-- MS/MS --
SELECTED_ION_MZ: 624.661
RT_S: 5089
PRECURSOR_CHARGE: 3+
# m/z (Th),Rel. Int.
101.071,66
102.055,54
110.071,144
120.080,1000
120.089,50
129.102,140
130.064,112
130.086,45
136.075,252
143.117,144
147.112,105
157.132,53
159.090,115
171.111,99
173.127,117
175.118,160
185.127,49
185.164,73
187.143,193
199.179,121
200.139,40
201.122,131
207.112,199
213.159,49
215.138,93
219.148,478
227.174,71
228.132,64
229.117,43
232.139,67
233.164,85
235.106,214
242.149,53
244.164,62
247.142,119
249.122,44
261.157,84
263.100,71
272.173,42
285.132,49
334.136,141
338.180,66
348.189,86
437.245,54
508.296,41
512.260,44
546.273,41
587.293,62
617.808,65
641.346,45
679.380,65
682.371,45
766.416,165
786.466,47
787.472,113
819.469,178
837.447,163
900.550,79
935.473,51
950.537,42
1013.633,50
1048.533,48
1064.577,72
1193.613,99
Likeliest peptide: FVFDAVENLASK(gg)VYR - very strong
Calculated mass: 1870.9577 Da
Intensity explained: 42%
Bonds covered: 11 of 14
Precursor neutral mass: 1870.961 Da
Assignments:
102.055	imm. E
120.080	imm. F
136.075	imm. Y
175.118	y1
219.148	a2
247.142	b2
334.136	internal FDA
338.180	y2
437.245	y3
679.380	y4
682.371	y11 2+
766.416	y5
837.447	y6
950.537	y7
1064.577	y8
1193.613	y9

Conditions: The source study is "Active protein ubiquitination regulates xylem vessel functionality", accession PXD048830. The sample comes from Arabidopsis thaliana. Experimental condition: material: seedling; treatment: dexamethasone (DEX); dose: 10 uM; time: 6 h; medium: Murashige and Skoog medium; extract: ubiquitin remnant (K-ε-GG) peptide immunoprecipitation. Digestion was done with trypsin. Fragment spectra were generated by HCD and measured on Q Exactive Plus.